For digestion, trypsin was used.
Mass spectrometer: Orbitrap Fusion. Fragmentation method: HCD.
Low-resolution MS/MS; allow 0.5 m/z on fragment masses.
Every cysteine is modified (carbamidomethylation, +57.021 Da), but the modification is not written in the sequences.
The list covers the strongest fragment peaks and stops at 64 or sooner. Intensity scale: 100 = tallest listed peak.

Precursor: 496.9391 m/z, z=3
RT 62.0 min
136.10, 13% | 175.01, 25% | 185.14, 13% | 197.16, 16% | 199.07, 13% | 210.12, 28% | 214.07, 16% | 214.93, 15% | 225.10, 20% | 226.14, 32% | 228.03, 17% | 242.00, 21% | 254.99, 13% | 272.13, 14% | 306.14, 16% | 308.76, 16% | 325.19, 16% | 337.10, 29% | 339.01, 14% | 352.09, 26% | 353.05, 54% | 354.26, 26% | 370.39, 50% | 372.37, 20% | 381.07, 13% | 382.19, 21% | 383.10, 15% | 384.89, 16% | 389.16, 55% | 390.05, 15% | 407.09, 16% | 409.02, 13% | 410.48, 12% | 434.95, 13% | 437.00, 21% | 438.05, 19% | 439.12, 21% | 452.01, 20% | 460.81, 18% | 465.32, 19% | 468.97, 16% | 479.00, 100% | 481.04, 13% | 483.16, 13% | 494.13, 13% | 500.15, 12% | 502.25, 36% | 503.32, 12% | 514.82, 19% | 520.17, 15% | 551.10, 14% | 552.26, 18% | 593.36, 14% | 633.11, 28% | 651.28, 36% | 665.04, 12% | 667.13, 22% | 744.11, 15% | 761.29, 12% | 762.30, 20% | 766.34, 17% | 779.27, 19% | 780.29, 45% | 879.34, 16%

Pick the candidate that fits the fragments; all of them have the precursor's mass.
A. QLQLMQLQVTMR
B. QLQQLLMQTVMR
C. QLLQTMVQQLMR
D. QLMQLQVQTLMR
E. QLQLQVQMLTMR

QLQLQVQMLTMR, listed as E.

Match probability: 0.99
Peak annotations: 175.01 (y1), 214.07 (a2), 242.00 (b2), 306.14 (y2), 352.09 (b3-18), 353.05 (b3-17), 407.09 (y3), 483.16 (b4), 520.17 (y4), 651.28 (y5), 779.27 (y6)